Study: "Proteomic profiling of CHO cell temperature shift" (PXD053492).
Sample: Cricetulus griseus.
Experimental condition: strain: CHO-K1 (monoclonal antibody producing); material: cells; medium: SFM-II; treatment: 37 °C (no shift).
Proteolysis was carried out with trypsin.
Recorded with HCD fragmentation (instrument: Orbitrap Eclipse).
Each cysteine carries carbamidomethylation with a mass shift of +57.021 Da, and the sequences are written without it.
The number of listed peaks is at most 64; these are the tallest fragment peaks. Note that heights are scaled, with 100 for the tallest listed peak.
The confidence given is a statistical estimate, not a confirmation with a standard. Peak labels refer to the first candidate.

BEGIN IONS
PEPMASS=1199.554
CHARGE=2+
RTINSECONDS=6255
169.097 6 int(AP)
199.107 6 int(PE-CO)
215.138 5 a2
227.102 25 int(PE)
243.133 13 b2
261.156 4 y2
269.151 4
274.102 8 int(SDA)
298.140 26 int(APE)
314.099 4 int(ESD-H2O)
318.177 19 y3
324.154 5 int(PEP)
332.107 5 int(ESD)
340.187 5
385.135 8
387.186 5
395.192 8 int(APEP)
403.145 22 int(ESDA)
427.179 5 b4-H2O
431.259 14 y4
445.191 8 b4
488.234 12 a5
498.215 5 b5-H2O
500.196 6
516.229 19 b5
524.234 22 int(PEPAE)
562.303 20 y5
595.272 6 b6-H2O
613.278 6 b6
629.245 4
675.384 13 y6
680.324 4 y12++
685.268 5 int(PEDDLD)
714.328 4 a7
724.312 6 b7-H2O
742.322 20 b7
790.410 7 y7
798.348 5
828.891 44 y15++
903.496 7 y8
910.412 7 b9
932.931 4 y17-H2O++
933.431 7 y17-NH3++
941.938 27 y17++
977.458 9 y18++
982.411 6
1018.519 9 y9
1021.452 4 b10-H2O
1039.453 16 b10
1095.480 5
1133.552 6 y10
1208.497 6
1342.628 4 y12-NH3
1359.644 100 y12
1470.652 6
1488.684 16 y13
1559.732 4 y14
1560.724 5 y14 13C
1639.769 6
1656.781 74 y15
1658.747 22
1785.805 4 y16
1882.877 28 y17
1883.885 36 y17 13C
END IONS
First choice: IESDAPEPAEPEDDLDIMLGNK
Probability: 99%
Mods: none
Chemical formula: C101H160N24O41S
Calculated monoisotopic mass: 2397.0894 Da
Share of listed intensity explained: 89%
Bond coverage: 17 of 21
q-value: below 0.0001
Protein's organism: Cricetulus griseus
Residues the ladder does not order: I1-E2, S3-D4, P11-E12, N21-K22